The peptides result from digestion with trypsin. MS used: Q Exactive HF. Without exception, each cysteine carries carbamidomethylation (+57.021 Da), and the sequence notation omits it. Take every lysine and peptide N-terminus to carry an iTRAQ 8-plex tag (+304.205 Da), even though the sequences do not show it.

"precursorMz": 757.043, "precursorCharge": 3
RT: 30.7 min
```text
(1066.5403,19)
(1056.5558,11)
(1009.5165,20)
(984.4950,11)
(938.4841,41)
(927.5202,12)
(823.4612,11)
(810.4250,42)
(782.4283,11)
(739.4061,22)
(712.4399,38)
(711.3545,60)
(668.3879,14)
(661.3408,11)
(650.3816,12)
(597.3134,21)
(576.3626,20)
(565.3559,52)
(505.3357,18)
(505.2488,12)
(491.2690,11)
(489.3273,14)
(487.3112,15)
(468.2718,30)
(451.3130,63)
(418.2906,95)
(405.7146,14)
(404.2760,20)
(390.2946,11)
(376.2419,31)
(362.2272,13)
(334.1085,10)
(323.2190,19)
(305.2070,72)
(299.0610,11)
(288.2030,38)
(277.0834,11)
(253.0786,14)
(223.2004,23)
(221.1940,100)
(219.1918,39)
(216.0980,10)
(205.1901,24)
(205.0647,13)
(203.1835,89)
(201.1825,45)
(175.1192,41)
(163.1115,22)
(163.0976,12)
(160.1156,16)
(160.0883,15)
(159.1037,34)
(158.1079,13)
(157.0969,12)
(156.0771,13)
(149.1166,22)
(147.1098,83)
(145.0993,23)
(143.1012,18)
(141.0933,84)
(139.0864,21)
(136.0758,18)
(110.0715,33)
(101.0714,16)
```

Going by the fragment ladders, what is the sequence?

The neutral mass of the precursor (m/z 757.043, 3+) is 2268.107 Da.

y series, C-terminal residue first, counted from water plus a proton (19.018):
y1 451.3130: +432.2952 = K(+304.21)
y2 565.3559: +114.0429 = N
y ion 927.5202: +362.1643 = a stretch of undetermined residues
y ion 1056.5558: +129.0356 = E
Last y -> MH+ (whole peptide): 1212.56 = a stretch of undetermined residues

Stepping through the b ions from the N-terminus, beginning from a proton (1.007):
b1 468.2718: +467.2645 = Y with the terminal +304.21
b2 597.3134: +129.0416 = E
b3 711.3545: +114.0411 = N
b4 810.4250: +99.0705 = V
b5 938.4841: +128.0591 = Q
b6 1009.5165: +71.0324 = A
b7 1066.5403: +57.0238 = G

Across the two ladders, b 1066.5403 to the complement of y 1056.5558: 147.03 = M(+15.99)

From these steps alone: YENVQAGM(ox)E{362.1643}NK.

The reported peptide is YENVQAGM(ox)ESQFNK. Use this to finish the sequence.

362.1643: SQF, 362.159 by calculation
Peptide mass: 2268.131 Da (calculated).

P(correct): 0.99
Explained peaks: 101.07 = imm Q | 136.08 = imm Y | 451.31 = y(1) | 468.27 = b(1) | 565.36 = y(2) | 597.31 = b(2) | 711.35 = b(3) | 782.43 = a(4) | 810.43 = b(4) | 823.46 = y(4)-NH3 | 927.52 = y(5) | 938.48 = b(5) | 1009.52 = b(6) | 1056.56 = y(6) | 1066.54 = b(7)